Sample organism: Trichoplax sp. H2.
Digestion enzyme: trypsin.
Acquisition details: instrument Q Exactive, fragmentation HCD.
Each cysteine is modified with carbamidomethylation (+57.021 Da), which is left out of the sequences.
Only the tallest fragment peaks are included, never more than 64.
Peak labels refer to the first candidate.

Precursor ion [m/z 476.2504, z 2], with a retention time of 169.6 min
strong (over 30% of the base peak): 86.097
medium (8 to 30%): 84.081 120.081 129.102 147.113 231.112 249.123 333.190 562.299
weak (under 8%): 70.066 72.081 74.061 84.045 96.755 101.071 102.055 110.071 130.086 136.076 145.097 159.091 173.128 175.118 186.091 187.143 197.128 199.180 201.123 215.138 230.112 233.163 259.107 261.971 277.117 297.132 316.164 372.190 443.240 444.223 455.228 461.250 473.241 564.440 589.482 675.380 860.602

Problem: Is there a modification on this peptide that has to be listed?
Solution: No, none to report.

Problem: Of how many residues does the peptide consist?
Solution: Peptide length = 7 residues.

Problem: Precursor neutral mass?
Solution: Mass (neutral) 950.486 Da, computed as (m/z − 1.00728) × 2.

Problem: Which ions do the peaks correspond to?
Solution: {"y1": 147.113, "y2": 333.190, "y3": 461.250, "y4": 562.299, "y5": 675.380, "b2": 277.117, "y1-H2O": 129.102, "y1-NH3": 130.086, "y2-NH3": 316.164, "y3-H2O": 443.240, "y3-NH3": 444.223, "b2-H2O": 259.107, "b3-H2O": 372.190, "b4-H2O": 473.241, "a1": 102.055, "a2": 249.123, "int(LT-CO)": 187.143, "int(LT-H2O)": 197.128, "int(LT)": 215.138, "int(TQ)": 230.112, "Imm-T": 74.061, "Imm-E-H2O": 84.045, "Imm-K-NH3": 84.081, "Imm-L/I": 86.097, "Imm-Q": 101.071, "Imm-F": 120.081, "Imm-W": 159.091}

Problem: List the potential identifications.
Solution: EFLTQWK (prob. 0.99)

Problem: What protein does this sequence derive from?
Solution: AP complex subunit beta (TRIADDRAFT_57237, B3RYW3, Trichoplax adhaerens), residues 835 to 841.

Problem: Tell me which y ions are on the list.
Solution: y1, y2, y3, y4 and y5.

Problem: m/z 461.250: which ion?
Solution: Identity of m/z 461.250: y3 - the last 3 residues (QWK), charge 1+.

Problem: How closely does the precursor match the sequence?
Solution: The calculated m/z is 476.2504, so the error is +0.1 ppm.